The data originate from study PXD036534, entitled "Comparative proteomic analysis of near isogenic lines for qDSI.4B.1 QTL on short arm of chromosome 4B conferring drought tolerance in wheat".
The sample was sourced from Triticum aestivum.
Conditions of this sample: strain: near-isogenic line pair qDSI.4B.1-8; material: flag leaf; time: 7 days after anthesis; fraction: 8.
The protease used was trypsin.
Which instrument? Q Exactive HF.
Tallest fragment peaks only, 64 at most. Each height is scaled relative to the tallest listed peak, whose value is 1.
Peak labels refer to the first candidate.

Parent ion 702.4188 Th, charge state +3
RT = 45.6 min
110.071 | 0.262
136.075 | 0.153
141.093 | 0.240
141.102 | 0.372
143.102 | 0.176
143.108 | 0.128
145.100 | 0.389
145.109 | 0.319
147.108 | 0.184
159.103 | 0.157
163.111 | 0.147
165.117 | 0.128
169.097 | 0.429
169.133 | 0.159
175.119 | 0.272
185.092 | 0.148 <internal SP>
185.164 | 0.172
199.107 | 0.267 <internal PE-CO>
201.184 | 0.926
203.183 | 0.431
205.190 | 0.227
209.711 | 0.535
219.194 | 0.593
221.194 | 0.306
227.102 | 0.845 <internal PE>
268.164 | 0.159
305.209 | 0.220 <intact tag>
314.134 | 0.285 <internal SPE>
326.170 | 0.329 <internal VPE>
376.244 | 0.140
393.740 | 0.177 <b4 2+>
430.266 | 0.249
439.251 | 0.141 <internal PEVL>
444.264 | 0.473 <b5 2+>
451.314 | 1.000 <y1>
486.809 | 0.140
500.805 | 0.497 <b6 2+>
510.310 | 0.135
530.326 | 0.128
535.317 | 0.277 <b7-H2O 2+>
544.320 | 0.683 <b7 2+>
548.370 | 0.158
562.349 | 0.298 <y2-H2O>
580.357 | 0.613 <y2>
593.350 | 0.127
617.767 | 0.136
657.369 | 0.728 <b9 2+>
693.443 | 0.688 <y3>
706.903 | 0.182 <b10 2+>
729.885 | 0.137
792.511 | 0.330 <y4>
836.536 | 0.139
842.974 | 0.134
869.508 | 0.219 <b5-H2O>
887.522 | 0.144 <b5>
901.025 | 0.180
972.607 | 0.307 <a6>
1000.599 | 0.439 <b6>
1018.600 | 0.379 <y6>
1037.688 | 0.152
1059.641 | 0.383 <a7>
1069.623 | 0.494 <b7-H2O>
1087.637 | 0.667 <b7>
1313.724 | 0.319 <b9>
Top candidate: [iTRAQ8plex]-RVPETLSPEVLEK[iTRAQ8plex] 99%
Elemental formula: C80[13C]14H161N23[15N]2O28
Calculated mass: 2104.2353 Da
Explained intensity: 57%
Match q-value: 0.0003
Residues whose order the peaks leave open: R1-E4, P8-E9